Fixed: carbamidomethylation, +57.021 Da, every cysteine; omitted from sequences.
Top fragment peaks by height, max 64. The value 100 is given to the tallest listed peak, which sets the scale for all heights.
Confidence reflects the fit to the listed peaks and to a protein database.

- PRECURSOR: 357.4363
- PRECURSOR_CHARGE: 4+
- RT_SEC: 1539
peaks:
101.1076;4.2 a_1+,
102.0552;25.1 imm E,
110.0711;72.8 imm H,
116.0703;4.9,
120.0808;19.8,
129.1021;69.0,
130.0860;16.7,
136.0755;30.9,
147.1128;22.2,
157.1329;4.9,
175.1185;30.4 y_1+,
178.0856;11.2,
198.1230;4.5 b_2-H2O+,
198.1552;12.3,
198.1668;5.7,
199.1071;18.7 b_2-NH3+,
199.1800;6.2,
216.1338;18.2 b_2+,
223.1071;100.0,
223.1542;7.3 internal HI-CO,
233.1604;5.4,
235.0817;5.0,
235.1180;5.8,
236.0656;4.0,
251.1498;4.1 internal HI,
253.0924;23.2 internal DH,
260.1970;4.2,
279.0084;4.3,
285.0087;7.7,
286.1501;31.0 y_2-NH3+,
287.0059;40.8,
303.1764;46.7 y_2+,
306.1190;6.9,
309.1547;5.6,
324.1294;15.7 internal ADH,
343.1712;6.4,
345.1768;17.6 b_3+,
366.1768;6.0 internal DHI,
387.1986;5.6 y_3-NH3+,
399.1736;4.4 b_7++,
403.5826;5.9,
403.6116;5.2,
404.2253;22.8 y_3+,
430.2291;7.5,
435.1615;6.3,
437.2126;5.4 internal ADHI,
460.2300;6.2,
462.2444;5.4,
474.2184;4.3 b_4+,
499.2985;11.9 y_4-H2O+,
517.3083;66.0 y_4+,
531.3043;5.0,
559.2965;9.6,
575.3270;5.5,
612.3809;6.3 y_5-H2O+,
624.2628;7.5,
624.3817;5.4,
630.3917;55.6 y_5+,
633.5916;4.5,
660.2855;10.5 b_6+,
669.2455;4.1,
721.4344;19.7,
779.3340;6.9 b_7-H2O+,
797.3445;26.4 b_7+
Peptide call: KSEEADHILTQR
ID confidence: confident, 99%
Elemental formula: C59H99N19O22
Monoisotopic mass: 1425.7212 Da
Intensity explained: 53%
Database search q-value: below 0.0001
Organism: Schistosoma mansoni
Precursor neutral mass: 1425.716 Da
Order not fixed by the main ion series: K1-S2, A5-D6

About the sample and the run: This one is from Schistosoma mansoni. Enzyme: trypsin. MS instrument: Q Exactive HF.